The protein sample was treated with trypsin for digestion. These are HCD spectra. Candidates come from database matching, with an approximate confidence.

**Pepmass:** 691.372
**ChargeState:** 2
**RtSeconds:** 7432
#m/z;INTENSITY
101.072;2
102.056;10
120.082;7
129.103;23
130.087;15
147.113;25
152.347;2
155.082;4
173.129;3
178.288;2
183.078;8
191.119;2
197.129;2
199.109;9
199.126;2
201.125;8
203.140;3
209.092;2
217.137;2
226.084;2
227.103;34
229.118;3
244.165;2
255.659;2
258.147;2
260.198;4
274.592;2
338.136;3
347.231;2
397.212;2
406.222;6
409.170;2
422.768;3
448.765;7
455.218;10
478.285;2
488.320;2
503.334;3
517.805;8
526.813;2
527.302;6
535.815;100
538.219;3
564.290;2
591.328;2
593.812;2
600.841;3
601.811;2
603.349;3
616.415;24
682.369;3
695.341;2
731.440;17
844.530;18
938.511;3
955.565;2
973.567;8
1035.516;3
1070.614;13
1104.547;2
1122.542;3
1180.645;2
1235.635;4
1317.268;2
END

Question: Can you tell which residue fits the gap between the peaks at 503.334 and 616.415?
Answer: That is a gap of 113.081, so it matches leucine or isoleucine (L/I) (residue mass 113.084).

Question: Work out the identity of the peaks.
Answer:
535.82 y9++
227.10 int. EP
147.11 y1
616.42 y5
129.10 y1-H2O
844.53 y7
731.44 y6
130.09 y1-NH3
1070.61 y9
455.22 int. PELD
102.06 imm. E
199.11 int. EP-CO
973.57 y8
183.08 b2
201.13 int. SI
527.30 y9-NH3++
155.08 a2
1235.64 b11
260.20 y2
538.22 b5
1035.52 b9
682.37 precursor-H2O++
173.13 int. SI-CO
1122.54 b10
229.12 int. LD
503.33 y4
422.77 y7++
591.33 y10-H2O++
526.81 y9-H2O++
1104.55 b10-H2O
955.57 y8-H2O
209.09 int. EP-H2O
478.29 y8-H2O++
101.07 imm. Q
347.23 y3
409.17 b4

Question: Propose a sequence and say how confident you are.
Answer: (pyro)-QAEPELDLRSIK
Confidence: very high, 99%
Could also be: none

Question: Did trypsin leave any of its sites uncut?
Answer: 1: after R9.

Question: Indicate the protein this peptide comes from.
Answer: Calpastatin (CAST, P20810), residues 302 to 313.

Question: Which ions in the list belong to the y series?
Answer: y1, y2, y3, y4, y5, y6, y7, y8 and y9.

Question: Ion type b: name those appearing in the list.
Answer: b2, b4, b5, b9, b10 and b11.